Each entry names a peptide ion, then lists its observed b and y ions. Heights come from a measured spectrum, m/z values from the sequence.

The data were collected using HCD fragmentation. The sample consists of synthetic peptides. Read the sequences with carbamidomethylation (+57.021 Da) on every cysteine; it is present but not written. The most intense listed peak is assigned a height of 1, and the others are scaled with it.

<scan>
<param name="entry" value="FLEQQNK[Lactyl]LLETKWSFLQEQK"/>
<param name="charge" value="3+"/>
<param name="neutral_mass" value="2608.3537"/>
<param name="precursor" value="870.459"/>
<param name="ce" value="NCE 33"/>
<peak_mz>1232.131 1231.650 1175.108 1110.587 1103.581 1046.557 983.009 982.528 925.507 825.448 768.906 712.364 597.319 390.202 275.171 261.160 147.113</peak_mz>
<intensity>0.299 0.205 1.000 0.725 0.222 0.755 0.620 0.562 0.434 0.325 0.172 0.091 0.156 0.107 0.079 0.701 0.262</intensity>
<annotation>"b19++" "y19++" "y18++" "y17++" "b17++" "y16++" "b15++" "y15++" "y14++" "y13++" "y12++" "y11++" "y9++" "b3" "y2" "b2" "y1"</annotation>
</scan>

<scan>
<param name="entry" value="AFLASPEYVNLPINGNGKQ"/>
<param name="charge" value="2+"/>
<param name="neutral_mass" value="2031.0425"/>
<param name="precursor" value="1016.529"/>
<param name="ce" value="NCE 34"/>
<peak_mz>1700.864 1700.860 1629.823 1542.791 1445.738 1316.696 1153.632 1092.536 1054.564 978.493 940.521 879.425 827.437 771.899 730.384 716.361 617.300 503.257 490.266 446.236 403.234 332.197 332.193 275.171 219.113 147.076</peak_mz>
<intensity>0.029 0.029 0.062 0.213 0.031 0.099 0.099 0.021 0.198 0.018 0.158 0.017 1.000 0.024 0.026 0.199 0.253 0.095 0.079 0.042 0.091 0.428 0.428 0.040 0.476 0.031</intensity>
<annotation>"b16" "y16" "y15" "y14" "y13" "y12" "y11" "b10" "y10" "b9" "y9" "b8" "y8" "y14++" "y7" "b7" "y6" "y5" "b5" "y4" "b4" "b3" "y3" "y2" "b2" "y1"</annotation>
</scan>

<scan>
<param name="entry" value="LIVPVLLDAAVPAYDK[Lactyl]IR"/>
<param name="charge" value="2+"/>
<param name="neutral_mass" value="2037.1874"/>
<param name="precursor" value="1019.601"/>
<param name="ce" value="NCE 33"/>
<peak_mz>1712.958 1615.905 1516.837 1403.753 1290.669 1175.642 1104.605 1033.568 934.499 837.446 766.409 635.449 603.346 522.365 488.319 423.297 326.244 288.203 227.175 175.119</peak_mz>
<intensity>0.186 0.037 0.147 0.296 0.370 0.327 0.290 0.249 1.000 0.020 0.009 0.020 0.024 0.038 0.152 0.177 0.044 0.013 0.272 0.075</intensity>
<annotation>"y15" "y14" "y13" "y12" "y11" "y10" "y9" "y8" "y7" "y6" "y5" "b6" "y4" "b5" "y3" "b4" "b3" "y2" "b2" "y1"</annotation>
</scan>

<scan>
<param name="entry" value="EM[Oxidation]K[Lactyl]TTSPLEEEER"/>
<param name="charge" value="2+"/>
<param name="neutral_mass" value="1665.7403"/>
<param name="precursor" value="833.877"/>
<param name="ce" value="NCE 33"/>
<peak_mz>1390.670 1363.593 1190.554 1089.506 988.458 901.426 804.373 691.289 562.247 477.201 433.204 304.162 277.085 175.119</peak_mz>
<intensity>0.343 0.192 0.882 0.773 0.628 1.000 0.058 0.056 0.208 0.089 0.078 0.195 0.100 0.479</intensity>
<annotation>"y11" "b11" "y10" "y9" "y8" "y7" "y6" "y5" "y4" "b3" "y3" "y2" "b2" "y1"</annotation>
</scan>

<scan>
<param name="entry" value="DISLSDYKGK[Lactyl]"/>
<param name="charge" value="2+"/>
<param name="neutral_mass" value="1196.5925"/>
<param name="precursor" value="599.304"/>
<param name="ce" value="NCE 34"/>
<peak_mz>969.489 882.457 769.373 682.341 567.314 516.266 429.234 404.250 316.150 276.155 229.118 219.134</peak_mz>
<intensity>0.967 0.286 1.000 0.195 0.322 0.009 0.013 0.379 0.247 0.020 0.458 0.013</intensity>
<annotation>"y8" "y7" "y6" "y5" "y4" "b5" "b4" "y3" "b3" "y2" "b2" "y1"</annotation>
</scan>

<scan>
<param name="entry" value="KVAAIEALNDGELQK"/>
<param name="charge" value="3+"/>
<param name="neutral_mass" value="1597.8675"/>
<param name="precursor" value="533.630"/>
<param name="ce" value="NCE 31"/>
<peak_mz>1082.584 916.473 803.389 796.493 689.346 683.409 615.322 612.372 574.320 517.298 494.259 483.329 458.740 388.255 370.245 342.208 306.689 299.208 275.171 228.171 185.626 147.113</peak_mz>
<intensity>0.016 0.059 0.167 0.052 0.107 0.226 0.004 0.138 0.129 0.124 0.023 0.168 0.023 0.028 0.093 0.103 0.045 0.006 0.116 0.102 0.028 1.000</intensity>
<annotation>"b11" "y8" "y7" "b8" "y6" "b7" "y11++" "b6" "y5" "y4" "y9++" "b5" "y8++" "y3" "b4" "b7++" "b6++" "b3" "y2" "b2" "b4++" "y1"</annotation>
</scan>

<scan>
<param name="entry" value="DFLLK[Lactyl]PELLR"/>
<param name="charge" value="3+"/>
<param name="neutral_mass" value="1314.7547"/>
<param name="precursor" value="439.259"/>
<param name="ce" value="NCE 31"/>
<peak_mz>940.583 827.499 627.382 530.330 527.337 489.271 470.795 414.253 401.287 376.187 288.203 263.103 175.119 144.605</peak_mz>
<intensity>0.060 0.668 0.242 0.019 0.666 0.028 0.508 1.000 0.081 0.145 0.073 0.638 0.266 0.043</intensity>
<annotation>"y7" "y6" "y5" "y4" "y8++" "b4" "y7++" "y6++" "y3" "b3" "y2" "b2" "y1" "y2++"</annotation>
</scan>